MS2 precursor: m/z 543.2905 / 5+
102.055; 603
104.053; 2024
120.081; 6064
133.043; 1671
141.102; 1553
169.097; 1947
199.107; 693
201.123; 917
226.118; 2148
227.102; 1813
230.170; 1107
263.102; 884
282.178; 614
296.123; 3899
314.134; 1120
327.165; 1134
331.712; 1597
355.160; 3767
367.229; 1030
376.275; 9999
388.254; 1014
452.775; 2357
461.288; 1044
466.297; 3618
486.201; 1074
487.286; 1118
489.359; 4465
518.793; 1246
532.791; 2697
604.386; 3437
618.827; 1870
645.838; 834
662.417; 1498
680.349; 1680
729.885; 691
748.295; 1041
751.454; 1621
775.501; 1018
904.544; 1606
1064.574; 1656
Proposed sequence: [TMT6plex]-HVPVIEC[Carbamidomethyl]PESVPAGEMFDIK[TMT6plex]
Certainty: very strong, 99%
Mods: a TMT 6/10/11-plex tag on the N-terminus, carbamidomethylation on C7 and a TMT 6/10/11-plex tag on K20
Elemental formula: C116[13C]8H196N26[15N]2O35S2
Calculated mass: 2711.4068 Da
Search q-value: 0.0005
Precursor neutral mass: 2711.416 Da
Stretches of unproven order: P8-E9, S10-V11, P12-M16
Peak assignments: 102.055 immonium E, 104.053 immonium M, 120.081 immonium F, 133.043 immonium C(cam), 141.102 int(PA-CO), 169.097 int(PA), 199.107 int(PE-CO), 226.118 int(PAG), 227.102 int(PE), 230.170 whole tag, 263.102 int(FD), 282.178 b(3) 2+, 296.123 int(PES-H2O), 314.134 int(PES), 331.712 b(4) 2+, 355.160 int(PAGE), 367.229 b(1), 376.275 y(1), 388.254 b(5) 2+, 452.775 b(6) 2+, 466.297 b(2), 486.201 int(PAGEM), 489.359 y(2), 532.791 b(7) 2+, 604.386 y(3), 618.827 y(9) 2+, 645.838 b(9) 2+, 662.417 b(4), 680.349 b(10)-H2O 2+, 729.885 b(11)-H2O 2+, 751.454 y(4), 775.501 b(5), 904.544 b(6), 1064.574 b(7)

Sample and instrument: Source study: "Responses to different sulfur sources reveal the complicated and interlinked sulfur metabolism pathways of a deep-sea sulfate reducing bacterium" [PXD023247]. Species of origin: Oceanidesulfovibrio marinus. Conditions of this sample: run type: fraction series; strain: CS1; material: cells. Proteolysis: trypsin. Peptides were fragmented with HCD and the spectra were recorded on Q Exactive Plus.